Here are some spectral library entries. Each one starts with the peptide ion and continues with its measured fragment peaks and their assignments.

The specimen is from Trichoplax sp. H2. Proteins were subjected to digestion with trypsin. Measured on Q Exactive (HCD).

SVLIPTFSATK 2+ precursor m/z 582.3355
86.0968|100 Imm-L/I;
187.1073|32 b2;
751.3968|32 y7;
159.1125|27 a2;
300.1916|24 b3;
199.1800|23 internal-LI-CO;
120.0808|19 Imm-F;
129.1021|18 y1-H2O;
136.0755|17;
227.1750|12 internal-LI;
84.0812|11 Imm-K-NH3;
147.1127|10 y1;
96.7579|9;
376.2030|8 y7²⁺;
752.3903|8;
157.1334|8;
175.1190|8;
84.0449|7;
185.1284|7;
87.0558|7;
243.1331|6;
356.2169|6;
110.0714|6;
173.1288|4;
130.0862|3 y1-NH3;
223.1075|3;
102.0553|3;
201.1234|3;
517.2943|3;
251.1022|3;
261.9721|3;
101.0712|3;
127.0861|3;
797.3887|3;
185.1645|3;
469.3013|3;
143.1178|3;
759.8696|2;
255.1693|2;
204.1349|2;
227.1015|2;
733.3871|2 y7-H2O;
159.0920|2;
654.3433|2 y6;
553.2903|2 y5;
977.5629|2 y9;
261.1245|2;
233.1634|2;
288.2024|2;
759.3735|2;
864.4622|2;
104.0533|2;
215.1383|2;
578.7668|2;
244.1653|2;
248.1600|2 y2;
333.1905|2;
874.8510|2;
234.1208|2;
469.0847|2;
249.1590|2;
233.1307|2;
97.2141|2;
108.6482|1
Chance of being right: 0.99

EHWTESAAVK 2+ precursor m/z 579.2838
249.0976|100 b2-H2O;
267.1083|81 b2;
147.1126|52 y1;
891.4571|50 y8;
129.1022|45 y1-H2O;
705.3781|40 y7;
221.1031|38;
84.0813|32 Imm-K-NH3;
130.0862|30 y1-NH3;
110.0716|29 Imm-H;
149.0444|21;
86.0970|19;
475.0018|17;
570.2772|16 prec-H2O²⁺;
246.1819|15 y2;
453.1860|14 b3;
120.0807|12;
514.7592|10 y9²⁺;
96.7535|9;
357.0675|9;
515.2792|9;
157.1334|9;
317.2177|9 y3;
250.0811|8;
167.0547|7;
239.1130|7 a2;
166.0607|5;
561.2662|5;
240.1330|5;
175.1189|5;
435.1762|4 b3-H2O;
102.0551|4 a1;
215.1376|4;
96.7602|4;
388.2538|4 y4;
156.0763|4;
475.2878|4 y5;
136.0753|4;
400.9809|4;
84.0446|4 Imm-E-H2O;
204.0766|4;
221.0842|4;
437.7220|3 y8-NH3²⁺;
504.2115|3 internal-WTES;
324.1458|3 internal-HW;
805.3219|3;
974.5209|3;
894.3659|3 b8-H2O;
683.2713|3 b5;
158.0926|3;
186.0873|3;
176.0814|3;
233.1647|3;
230.1131|3 internal-SAA;
258.1432|3;
604.3257|3 y6;
249.1234|3;
460.1988|3;
331.2317|3;
185.1286|3;
586.3224|3 y6-H2O;
355.0684|3;
557.2222|3;
727.3322|3
Chance of being right: 0.99